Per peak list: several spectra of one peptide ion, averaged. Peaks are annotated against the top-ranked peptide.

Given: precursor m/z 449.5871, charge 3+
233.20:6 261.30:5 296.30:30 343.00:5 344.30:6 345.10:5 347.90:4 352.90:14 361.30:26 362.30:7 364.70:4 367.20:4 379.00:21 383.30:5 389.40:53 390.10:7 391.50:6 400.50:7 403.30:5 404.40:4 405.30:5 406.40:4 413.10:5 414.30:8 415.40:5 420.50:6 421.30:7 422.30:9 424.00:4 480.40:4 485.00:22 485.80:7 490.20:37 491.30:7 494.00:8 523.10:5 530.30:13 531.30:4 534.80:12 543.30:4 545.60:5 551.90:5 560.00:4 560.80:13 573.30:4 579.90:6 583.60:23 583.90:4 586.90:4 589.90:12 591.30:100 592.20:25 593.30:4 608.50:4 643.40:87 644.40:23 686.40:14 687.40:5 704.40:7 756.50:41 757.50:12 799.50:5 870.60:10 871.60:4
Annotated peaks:
y2	361.30
y3	490.20
y4	591.30
y4^2	296.30
y5	704.40
y5^2	352.90
b5	530.30
b6	643.40
b7	756.50
b7^2	379.00
y4-18	573.30
y5-18	686.40
y9-18^2	534.80
y10-18^2	583.60
b9-18^2	485.00
a2	233.20
y2 iso1	362.30
y3 iso1	491.30
b5 iso1	531.30
y4 iso1	592.20
b6 iso1	644.40
b7 iso1	757.50
Interpretation: YPVVALITEWR (0.99)
Modified residues: none; Formula: C65H99N15O16; Monoisotopic mass: 1345.7394 Da; Matched intensity: 65%; Protein match: CTP synthase (pyrG, P0A7E5); Residues: 410-420; Species: Escherichia coli; Stretches of unproven order: Y1-A5, W10-R11

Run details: Organism: Escherichia coli. Ions fragmented via CID. Expect fragment mass errors of up to 0.5 m/z.